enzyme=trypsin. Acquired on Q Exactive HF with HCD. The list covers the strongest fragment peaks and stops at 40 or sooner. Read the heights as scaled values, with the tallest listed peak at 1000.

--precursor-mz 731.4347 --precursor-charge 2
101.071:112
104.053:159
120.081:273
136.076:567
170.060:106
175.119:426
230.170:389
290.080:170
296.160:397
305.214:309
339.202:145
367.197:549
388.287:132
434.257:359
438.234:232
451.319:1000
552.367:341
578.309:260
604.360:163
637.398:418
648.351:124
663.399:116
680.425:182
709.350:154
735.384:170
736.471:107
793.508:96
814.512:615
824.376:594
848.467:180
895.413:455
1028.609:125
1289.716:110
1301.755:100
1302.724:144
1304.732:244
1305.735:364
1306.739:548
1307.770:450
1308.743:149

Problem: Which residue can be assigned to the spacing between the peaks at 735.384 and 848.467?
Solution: The residue mass of leucine or isoleucine (L/I) is 113.084, which matches the gap of 113.083.

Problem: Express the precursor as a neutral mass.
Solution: (m/z − 1.00728) × 2 = 1460.855 Da.

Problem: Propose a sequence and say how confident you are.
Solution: [+304.2071]-EVDSILQVVR
Chance of being right: 0.99

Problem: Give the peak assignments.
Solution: {"175.119": "y1 +R", "814.512": "y7", "1028.609": "y9 +VD", "434.257": "b1 +[+304.2071]-E", "648.351": "b3 +VD", "735.384": "b4 +S", "848.467": "b5 +I", "101.071": "immonium Q", "305.214": "cleaved tag"}
Probably co-isolated: [+304.2071]-ESGMDALDNYLQTK[+304.2071] (3+), giving y1 451.319, y2 552.367, b3 578.309, y3 680.425, b4 709.350, y4 793.508, b5 824.376, b6 895.413